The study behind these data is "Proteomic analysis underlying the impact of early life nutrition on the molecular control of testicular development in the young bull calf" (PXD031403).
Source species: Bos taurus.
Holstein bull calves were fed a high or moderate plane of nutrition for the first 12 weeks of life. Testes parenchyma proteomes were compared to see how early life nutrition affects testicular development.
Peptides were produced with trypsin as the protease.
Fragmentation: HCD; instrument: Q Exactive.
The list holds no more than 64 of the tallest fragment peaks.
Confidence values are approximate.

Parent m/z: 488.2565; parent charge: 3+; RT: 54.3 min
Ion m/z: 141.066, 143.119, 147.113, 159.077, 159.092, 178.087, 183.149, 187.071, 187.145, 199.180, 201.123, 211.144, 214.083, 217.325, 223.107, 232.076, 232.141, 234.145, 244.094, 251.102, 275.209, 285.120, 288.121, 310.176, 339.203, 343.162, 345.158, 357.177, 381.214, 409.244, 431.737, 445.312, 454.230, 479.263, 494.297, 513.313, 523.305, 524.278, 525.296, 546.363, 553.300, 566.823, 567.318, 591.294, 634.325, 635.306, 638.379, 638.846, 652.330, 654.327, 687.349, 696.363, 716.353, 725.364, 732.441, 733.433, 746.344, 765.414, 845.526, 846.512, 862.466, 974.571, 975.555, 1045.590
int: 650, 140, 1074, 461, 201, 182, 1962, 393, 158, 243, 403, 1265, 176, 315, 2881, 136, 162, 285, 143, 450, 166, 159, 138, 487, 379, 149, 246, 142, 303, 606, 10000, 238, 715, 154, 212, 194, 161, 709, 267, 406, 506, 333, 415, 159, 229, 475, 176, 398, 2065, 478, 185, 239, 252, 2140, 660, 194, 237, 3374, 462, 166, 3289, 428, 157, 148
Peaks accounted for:
y1	147.113
y2	275.209
y4	445.312
y5	546.363
y6	732.441
y7	845.526
y8	974.571
y9	1045.590
y9++	523.305
y10++	566.823
y12++	638.846
y13++	696.363
b2	187.071
b3	244.094
y13-H2O++	687.349
a2	159.077
imm(W)	159.092
Proposed peptides:
- ADGSSAELWTGLKK 0.90
PTMs: none
Formula: C64H103N17O22
Theoretical neutral mass: 1461.7464 Da
Precursor mass error: +0.9 ppm
Explained intensity: 14%
Backbone bonds with an ion: 12 of 13
Protein match: Selenoprotein H (SELENOH, A0AAA9TXF1)
Taxon: Bos taurus
Neutral mass: 1461.748 Da
Apparently also in the isolation window: SYAC[Carbamidomethyl]LFSK (2+), giving y2 234.145, b2 251.102, y3 381.214, y4 494.297, y5 654.327, y6 725.364